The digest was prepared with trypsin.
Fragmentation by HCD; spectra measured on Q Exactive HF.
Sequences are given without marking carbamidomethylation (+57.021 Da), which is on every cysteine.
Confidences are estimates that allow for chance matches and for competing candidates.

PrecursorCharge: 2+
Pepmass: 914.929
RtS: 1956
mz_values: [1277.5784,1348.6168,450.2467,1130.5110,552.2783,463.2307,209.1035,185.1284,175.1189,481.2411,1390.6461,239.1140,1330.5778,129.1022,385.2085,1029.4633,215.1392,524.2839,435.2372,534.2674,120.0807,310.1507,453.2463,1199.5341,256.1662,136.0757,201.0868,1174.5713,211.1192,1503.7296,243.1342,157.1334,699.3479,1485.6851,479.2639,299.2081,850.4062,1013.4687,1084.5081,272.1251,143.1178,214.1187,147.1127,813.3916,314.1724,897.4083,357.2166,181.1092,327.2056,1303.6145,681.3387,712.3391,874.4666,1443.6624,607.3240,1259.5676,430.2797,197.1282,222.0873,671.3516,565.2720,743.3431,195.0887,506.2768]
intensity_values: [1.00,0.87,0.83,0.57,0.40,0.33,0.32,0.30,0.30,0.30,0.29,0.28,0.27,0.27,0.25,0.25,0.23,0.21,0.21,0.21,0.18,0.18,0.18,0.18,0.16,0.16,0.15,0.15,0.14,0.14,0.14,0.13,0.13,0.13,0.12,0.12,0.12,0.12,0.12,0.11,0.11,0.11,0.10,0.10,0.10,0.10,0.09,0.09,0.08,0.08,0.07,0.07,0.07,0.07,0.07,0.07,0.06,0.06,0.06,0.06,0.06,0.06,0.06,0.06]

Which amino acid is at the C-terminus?
R (arginine).

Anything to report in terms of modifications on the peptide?
Nope.

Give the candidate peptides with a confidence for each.
ELTHAFTDTTFDGFAR (0.99)

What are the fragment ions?
120.0807: imm. F, 175.1189: y1, 181.1092: internal HA-CO, 209.1035: internal HA, 211.1192: internal TH-CO, 215.1392: a2, 239.1140: internal TH, 243.1342: b2, 310.1507: internal THA, 450.2467: y4, 453.2463: a4, 463.2307: b4-H2O, 481.2411: b4, 524.2839: a5, 534.2674: b5-H2O, 552.2783: b5, 565.2720: y5, 671.3516: a6, 681.3387: b6-H2O, 699.3479: b6, 712.3391: y6, 743.3431: y13²⁺, 813.3916: y7, 850.4062: y15²⁺, 897.4083: b8-H2O, 1029.4633: y9, 1130.5110: y10, 1259.5676: y11-H2O, 1277.5784: y11, 1348.6168: y12, 1485.6851: y13
Likely co-fragmented peptide: GVGIISEGNETVEDIAAR (2+), giving 214.1187: b3, 327.2056: b4, 430.2797: y4, 874.4666: y8, 1174.5713: y11, 1303.6145: y12, 1390.6461: y13, 1503.7296: y14